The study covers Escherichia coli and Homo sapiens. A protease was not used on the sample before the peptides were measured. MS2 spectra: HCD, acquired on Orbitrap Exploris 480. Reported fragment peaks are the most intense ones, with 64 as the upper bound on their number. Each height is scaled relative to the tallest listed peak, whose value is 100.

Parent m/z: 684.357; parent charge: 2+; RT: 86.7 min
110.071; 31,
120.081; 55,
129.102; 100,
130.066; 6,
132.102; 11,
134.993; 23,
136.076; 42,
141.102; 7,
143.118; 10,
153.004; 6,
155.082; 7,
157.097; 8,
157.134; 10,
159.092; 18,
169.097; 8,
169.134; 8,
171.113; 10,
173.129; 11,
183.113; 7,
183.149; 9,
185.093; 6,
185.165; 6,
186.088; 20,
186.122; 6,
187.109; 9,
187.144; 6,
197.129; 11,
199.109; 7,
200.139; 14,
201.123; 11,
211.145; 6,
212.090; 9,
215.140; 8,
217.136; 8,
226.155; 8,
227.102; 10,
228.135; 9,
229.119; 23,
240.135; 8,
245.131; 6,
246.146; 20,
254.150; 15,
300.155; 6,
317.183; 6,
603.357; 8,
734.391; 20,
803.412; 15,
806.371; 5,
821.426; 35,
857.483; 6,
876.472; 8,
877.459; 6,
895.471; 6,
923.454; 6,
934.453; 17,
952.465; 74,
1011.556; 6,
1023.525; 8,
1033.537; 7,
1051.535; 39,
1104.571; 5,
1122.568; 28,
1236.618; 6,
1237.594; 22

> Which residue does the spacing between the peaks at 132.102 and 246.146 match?
With a residue mass of 114.043, asparagine (N) matches the gap of 114.044.

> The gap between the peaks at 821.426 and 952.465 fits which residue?
The match is methionine (M): gap 131.039, residue mass 131.040.

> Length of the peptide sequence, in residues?
Length: 12 residues.

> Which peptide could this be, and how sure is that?
KPYTLMSMVANL, probability 0.99

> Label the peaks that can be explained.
[(132.102, "y1"), (136.076, "Imm-Y"), (226.155, "b2"), (228.135, "y2-H2O"), (229.119, "y2-NH3"), (246.146, "y2"), (300.155, "y3-NH3"), (317.183, "y3"), (603.357, "b5"), (734.391, "b6"), (803.412, "b7-H2O"), (821.426, "b7"), (934.453, "b8-H2O"), (952.465, "b8"), (1051.535, "b9"), (1104.571, "b10-H2O"), (1122.568, "b10"), (1236.618, "b11")]

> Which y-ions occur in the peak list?
y1, y2 and y3.

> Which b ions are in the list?
b2, b5, b6, b7, b8, b9, b10 and b11.